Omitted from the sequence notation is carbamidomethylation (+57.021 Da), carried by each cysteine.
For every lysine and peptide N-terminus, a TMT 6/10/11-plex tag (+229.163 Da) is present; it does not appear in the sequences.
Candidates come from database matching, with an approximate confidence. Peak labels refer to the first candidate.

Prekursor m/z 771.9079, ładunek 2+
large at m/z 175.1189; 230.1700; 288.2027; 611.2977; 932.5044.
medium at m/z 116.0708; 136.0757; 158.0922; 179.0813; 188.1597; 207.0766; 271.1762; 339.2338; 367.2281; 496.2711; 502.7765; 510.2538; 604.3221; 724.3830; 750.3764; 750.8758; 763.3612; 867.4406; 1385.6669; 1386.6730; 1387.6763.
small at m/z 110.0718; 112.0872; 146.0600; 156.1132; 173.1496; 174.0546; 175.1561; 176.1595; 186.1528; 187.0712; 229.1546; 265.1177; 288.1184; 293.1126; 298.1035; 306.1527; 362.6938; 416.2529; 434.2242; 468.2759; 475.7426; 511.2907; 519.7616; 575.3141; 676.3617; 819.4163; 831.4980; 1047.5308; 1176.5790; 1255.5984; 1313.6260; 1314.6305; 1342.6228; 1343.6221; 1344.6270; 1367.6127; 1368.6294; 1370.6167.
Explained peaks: 175.1189 is y1, 288.2027 is y2, 575.3141 is y5, 676.3617 is y6, 819.4163 is y7, 932.5044 is y8, 1047.5308 is y9, 1176.5790 is y10, 367.2281 is b1, 496.2711 is b2, 611.2977 is b3, 724.3830 is b4, 867.4406 is b5, 434.2242 is b5^2, 1255.5984 is b9, 158.0922 is y1-17, 271.1762 is y2-17, 475.7426 is b6-18^2, 339.2338 is a1, 468.2759 is a2, 288.1184 is internal SAE, 110.0718 is imm H, 112.0872 is imm R-17, 230.1700 is cleaved tag
Candidate: HEDLE(me)TSAELR (0.90)
Cleavages seen: 8 of 10
Protein match: Titin (Ttn, A2ASS6)
Protein positions: 9706-9716
Organism: Mus musculus

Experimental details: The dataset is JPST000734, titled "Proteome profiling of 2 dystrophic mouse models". The sample analysed here came from Mus musculus. Protease for the digest: trypsin. Data were collected with HCD fragmentation on Q Exactive.